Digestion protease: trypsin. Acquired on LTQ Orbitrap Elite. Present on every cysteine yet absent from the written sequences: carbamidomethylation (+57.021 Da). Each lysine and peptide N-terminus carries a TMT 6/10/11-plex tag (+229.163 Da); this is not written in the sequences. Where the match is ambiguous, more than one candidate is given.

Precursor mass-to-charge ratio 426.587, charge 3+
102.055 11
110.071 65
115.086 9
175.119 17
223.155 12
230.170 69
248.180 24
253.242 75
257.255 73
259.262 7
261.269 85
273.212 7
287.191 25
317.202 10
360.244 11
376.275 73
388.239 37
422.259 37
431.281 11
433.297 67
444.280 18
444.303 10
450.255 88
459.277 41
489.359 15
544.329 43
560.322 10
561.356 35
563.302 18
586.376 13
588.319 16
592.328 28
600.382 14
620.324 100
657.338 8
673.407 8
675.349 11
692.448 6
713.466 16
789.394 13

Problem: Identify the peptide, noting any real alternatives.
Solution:
1. SAAESNLK, 0.99

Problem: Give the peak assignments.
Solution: 102.06 -> imm(E), 230.17 -> intact tag, 317.20 -> b1, 360.24 -> a2, 376.28 -> y1, 388.24 -> b2, 431.28 -> a3, 459.28 -> b3, 489.36 -> y2, 560.32 -> a4, 586.38 -> y3-NH3, 588.32 -> b4, 657.34 -> b5-H2O, 673.41 -> y4-NH3, 675.35 -> b5, 789.39 -> b6

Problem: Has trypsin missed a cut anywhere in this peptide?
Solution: No site was missed.

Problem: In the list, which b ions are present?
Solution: b1, b2, b3, b4, b5 and b6.

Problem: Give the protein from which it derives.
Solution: aldehyde dehydrogenase (NAD(+)) (MGAL_10B044664, A0A8B6CHV9), residues 126 to 133.

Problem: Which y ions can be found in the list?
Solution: y1 and y2.